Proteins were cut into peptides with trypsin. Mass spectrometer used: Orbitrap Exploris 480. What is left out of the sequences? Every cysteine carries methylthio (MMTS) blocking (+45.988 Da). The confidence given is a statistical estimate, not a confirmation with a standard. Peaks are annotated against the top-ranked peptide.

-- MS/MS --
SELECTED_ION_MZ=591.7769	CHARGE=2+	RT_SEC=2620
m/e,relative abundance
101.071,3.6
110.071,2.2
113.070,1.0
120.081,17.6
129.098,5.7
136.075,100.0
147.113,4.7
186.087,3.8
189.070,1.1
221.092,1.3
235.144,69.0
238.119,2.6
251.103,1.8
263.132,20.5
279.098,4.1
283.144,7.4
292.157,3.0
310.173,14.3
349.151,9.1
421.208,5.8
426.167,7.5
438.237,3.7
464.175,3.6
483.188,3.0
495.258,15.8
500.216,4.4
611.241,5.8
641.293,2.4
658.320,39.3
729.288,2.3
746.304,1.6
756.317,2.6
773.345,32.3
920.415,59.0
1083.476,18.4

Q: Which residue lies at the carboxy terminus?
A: Lysine, K.

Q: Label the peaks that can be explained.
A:
mz,ion
101.071,imm(Q)
120.081,imm(F)
136.075,imm(Y)
147.113,y1
186.087,internal-GQ
221.092,internal-YG
235.144,a2
251.103,internal-DY-CO
279.098,internal-DY
310.173,y2
349.151,internal-YGQ
421.208,y3-NH3
426.167,internal-YFD
438.237,y3
464.175,internal-DYGQ
483.188,internal-FDYG
495.258,y4
641.293,y5-NH3
658.320,y5
756.317,y6-NH3
773.345,y6
920.415,y7
1083.476,y8

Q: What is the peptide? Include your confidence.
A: VYFDYGQYK
Confidence: 0.99

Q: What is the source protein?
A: Guanylate cyclase (EOD39_8564, A0A662YZ26, Acipenser ruthenus), residues 2575 to 2583; number of other genes with the same peptide: 1.